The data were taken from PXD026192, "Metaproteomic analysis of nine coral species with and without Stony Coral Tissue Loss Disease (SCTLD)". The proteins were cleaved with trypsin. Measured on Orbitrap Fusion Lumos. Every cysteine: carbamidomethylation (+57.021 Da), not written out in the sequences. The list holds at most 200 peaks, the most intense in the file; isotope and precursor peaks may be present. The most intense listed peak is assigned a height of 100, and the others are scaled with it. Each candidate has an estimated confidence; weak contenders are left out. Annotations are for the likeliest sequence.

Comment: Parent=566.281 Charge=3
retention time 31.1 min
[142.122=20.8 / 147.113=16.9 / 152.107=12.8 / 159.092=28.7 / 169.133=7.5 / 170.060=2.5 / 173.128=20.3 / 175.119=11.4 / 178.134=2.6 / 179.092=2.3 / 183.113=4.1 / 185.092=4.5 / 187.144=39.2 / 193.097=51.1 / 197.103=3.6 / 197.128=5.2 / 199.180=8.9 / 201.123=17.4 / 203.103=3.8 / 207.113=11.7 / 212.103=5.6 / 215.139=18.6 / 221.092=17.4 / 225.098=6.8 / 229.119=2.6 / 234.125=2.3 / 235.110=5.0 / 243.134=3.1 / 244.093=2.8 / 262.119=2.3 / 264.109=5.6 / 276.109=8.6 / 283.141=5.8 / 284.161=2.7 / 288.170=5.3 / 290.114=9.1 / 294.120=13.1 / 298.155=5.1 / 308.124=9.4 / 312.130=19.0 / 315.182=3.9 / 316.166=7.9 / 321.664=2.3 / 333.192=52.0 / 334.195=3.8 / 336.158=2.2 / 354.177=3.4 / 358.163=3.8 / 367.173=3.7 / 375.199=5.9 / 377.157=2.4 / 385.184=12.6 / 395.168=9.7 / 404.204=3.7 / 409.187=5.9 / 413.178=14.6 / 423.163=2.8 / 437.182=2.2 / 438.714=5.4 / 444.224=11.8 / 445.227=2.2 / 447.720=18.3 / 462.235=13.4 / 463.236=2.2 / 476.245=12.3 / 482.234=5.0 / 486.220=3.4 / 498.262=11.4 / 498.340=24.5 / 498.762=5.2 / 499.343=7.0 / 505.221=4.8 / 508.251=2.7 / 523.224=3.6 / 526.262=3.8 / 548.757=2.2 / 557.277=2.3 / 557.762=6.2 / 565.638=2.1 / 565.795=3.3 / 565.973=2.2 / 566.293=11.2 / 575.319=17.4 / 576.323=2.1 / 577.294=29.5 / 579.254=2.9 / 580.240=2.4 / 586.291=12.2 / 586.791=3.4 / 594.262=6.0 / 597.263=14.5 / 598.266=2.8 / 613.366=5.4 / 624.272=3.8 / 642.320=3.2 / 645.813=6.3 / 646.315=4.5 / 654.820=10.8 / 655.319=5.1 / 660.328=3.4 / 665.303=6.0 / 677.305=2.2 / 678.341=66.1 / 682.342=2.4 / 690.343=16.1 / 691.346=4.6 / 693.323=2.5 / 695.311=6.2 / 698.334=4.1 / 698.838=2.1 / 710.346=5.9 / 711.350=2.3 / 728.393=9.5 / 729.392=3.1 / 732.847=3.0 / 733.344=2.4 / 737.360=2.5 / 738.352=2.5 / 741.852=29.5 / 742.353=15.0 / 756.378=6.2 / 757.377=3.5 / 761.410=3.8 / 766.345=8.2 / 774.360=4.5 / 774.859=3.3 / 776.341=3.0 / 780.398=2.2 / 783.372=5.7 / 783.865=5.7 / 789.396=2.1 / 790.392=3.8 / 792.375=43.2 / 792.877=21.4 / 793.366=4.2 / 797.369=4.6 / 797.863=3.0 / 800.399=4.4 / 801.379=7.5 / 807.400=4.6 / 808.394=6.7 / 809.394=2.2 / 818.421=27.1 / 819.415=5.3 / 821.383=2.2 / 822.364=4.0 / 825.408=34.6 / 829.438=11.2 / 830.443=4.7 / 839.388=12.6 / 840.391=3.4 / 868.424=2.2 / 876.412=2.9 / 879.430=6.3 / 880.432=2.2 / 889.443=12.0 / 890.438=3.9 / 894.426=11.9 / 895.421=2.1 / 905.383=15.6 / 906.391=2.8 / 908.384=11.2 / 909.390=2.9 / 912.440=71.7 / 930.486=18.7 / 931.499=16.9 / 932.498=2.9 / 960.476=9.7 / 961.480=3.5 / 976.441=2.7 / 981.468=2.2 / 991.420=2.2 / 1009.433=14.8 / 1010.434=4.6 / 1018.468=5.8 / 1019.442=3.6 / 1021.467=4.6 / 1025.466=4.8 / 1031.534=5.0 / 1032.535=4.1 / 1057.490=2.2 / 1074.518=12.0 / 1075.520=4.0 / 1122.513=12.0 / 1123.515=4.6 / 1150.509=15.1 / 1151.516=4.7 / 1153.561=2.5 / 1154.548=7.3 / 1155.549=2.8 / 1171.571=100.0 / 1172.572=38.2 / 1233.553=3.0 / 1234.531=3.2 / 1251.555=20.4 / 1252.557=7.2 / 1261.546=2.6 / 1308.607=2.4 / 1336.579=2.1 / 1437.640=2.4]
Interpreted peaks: y1 +K (147.113), y2 +W (333.192), y3 +E (462.235), y4 +I (575.319), y5 +D (690.343), y7 +AQ (889.443), y8 +A (960.476), y9 +N (1074.518), y10 +P (1171.571), y10++ (586.291), y11++ +H (654.820), y12++ +S (698.334), y13++ +S (741.852), y14++ +T (792.375), b2 +LT (215.139), b5 +SSH (526.262), b7 +PN (737.360), b8 +A (808.394), b9 +A (879.430), b11 +QD (1122.513), y2-H2O (315.182), y2-NH3 (316.166), y3-H2O (444.224), y6-H2O (800.399), y6-NH3 (801.379), y9-NH3 (1057.490), y10-H2O (1153.561), y10-NH3 (1154.548), y11-H2O++ (645.813), y13-H2O++ (732.847), y14-H2O++ (783.372), b2-H2O (197.128), b3-H2O (284.161), b5-H2O (508.251), a2 (187.144), a8 (780.398), internal-PNA (283.141), internal-SSH-H2O (294.120), internal-SSH (312.130), internal-PNAA (354.177), internal-DIE (358.163), internal-NAAQ (385.184), internal-TSSH (413.178), internal-PNAAQ (482.234), internal-QDIE (486.220), internal-PNAAQD (597.263), immonium W (159.092), y2 iso1 (334.195), y3-H2O iso1 (445.227), y3 iso1 (463.236), y4 iso1 (576.323), y10++ iso1 (586.791), internal-PNAAQD iso1 (598.266), y11-H2O++ iso1 (646.315), y11++ iso1 (655.319), y5 iso1 (691.346), y12++ iso1 (698.838), y13-H2O++ iso1 (733.344), y13++ iso1 (742.353), y14++ iso1 (792.877), b8 iso1 (809.394), b9 iso1 (880.432), y8 iso1 (961.480), y9 iso1 (1075.520), b11 iso1 (1123.515), y10-NH3 iso1 (1155.549), y10 iso1 (1172.572)
Possible sequences:
- LTSSHPNAAQDIEWK [almost certain, 99%]
Elemental formula: C74H113N21O25
Share of listed intensity explained: 42%
Backbone bonds with an ion: 14 of 14
Order taken from the database: none